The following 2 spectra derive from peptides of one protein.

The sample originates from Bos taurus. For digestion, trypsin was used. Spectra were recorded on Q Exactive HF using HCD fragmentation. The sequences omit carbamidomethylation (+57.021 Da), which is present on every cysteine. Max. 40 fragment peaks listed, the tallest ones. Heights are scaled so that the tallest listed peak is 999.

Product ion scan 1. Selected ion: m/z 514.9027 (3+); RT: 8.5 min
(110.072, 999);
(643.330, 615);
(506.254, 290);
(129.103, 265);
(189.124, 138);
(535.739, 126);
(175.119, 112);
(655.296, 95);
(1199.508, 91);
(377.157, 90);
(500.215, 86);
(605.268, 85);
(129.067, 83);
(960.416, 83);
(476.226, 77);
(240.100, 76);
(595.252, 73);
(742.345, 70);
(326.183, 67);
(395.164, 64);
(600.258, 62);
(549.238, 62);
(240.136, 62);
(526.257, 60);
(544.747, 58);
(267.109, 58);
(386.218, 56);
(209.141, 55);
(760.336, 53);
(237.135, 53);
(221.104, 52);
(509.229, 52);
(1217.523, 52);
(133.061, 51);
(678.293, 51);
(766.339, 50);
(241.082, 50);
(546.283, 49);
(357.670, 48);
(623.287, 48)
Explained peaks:
imm H: 110.072
y2: 189.124
b9-H2O++: 535.739
y6: 655.296
b10-H2O: 1199.508
b3-H2O: 377.157
b8-H2O++: 500.215
b5-H2O: 605.268
b4-H2O: 476.226
b2-H2O: 240.100
y3: 326.183
b3: 395.164
b10-H2O++: 600.258
y5: 526.257
b9++: 544.747
internal EH: 267.109
internal HV-CO: 209.141
b6: 760.336
internal HV: 237.135
b8++: 509.229
b10: 1217.523
y7-NH3: 766.339
b2-NH3: 241.082
b5: 623.287
Top hit: EQHVEHQEAEHLG
How sure: confident

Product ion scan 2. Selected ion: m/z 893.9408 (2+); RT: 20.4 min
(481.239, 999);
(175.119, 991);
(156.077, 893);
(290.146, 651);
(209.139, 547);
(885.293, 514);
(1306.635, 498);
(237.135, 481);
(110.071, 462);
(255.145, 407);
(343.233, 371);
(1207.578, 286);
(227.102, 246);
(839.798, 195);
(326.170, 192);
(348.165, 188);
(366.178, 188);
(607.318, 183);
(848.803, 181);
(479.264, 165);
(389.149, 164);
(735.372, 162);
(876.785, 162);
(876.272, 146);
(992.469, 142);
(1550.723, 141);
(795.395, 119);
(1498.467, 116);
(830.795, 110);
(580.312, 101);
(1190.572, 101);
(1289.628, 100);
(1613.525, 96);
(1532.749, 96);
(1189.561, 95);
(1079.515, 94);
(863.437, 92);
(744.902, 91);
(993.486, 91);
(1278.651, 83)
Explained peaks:
y4: 481.239
y1: 156.077
a2: 209.139
b11: 1306.635
b2: 237.135
imm H: 110.071
y2: 255.145
b10: 1207.578
internal PE: 227.102
internal VPE: 326.170
b3-H2O: 348.165
b3: 366.178
b5: 607.318
b4: 479.264
b6: 735.372
b8: 992.469
y13: 1550.723
y7: 795.395
y5: 580.312
b10-H2O M+1: 1190.572
b11-NH3: 1289.628
b13: 1532.749
b10-H2O: 1189.561
b9: 1079.515
b7: 863.437
a11: 1278.651
Top hit: HVELQQQESQVPEVH
How sure: confident

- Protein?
  Involucrin (IVL, A0ABI0P6Q9).

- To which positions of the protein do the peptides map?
  HVELQQQESQVPEVH (269-283), EQHVEHQEAEHLG (315-327).

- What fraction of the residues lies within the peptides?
  28 of 422 residues; coverage 7%.